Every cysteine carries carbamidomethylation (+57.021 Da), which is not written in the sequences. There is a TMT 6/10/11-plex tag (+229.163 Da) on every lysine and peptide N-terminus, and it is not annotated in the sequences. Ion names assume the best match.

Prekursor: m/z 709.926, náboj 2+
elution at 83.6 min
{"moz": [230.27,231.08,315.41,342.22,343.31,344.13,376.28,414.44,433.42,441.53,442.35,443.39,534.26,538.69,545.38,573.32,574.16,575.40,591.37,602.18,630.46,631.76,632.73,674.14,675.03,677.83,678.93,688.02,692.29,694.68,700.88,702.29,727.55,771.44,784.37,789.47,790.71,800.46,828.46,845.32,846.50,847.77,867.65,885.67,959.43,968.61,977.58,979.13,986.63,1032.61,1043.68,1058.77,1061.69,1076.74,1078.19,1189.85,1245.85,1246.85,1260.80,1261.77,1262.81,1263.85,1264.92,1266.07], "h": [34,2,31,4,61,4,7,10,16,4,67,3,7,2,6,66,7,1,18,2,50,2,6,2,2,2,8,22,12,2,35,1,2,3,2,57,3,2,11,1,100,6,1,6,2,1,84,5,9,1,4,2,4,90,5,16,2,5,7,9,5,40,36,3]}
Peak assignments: 376.28: y1 | 433.42: y2 | 534.26: y3 | 591.37: y4 | 692.29: y5 | 789.47: y6 | 846.50: y7 | 977.58: y8 | 1076.74: y9 | 343.31: b1 | 442.35: b2 | 573.32: b3 | 630.46: b4 | 727.55: b5 | 828.46: b6 | 885.67: b7 | 986.63: b8 | 1043.68: b9 | 771.44: y6-H2O | 959.43: y8-H2O | 315.41: a1 | 414.44: a2 | 545.38: a3 | 800.46: a6 | 700.88: prec-H2O²⁺ | 443.39: b2+i | 574.16: b3+i
Possible peptides:
  IVMGPTGTGK (almost certain, 99%)
Monoisotopic mass: 1417.8369 Da
Cleavages seen: 9 of 9
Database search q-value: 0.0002
Protein's organism: Paratrimastix pyriformis
Residues the ladder does not order: none

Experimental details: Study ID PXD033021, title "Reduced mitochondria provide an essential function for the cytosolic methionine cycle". Sample species: Paratrimastix pyriformis. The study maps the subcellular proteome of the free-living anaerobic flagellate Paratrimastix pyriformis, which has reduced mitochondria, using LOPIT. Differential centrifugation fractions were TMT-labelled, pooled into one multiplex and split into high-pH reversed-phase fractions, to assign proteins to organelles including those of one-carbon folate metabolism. The sample: material: cells; tmt channels: differential centrifugation subcellular fractions (LOPIT). The proteins had been digested by trypsin. MS2 spectra: CID, acquired on Orbitrap Fusion. Fragment tolerance: 0.5 m/z.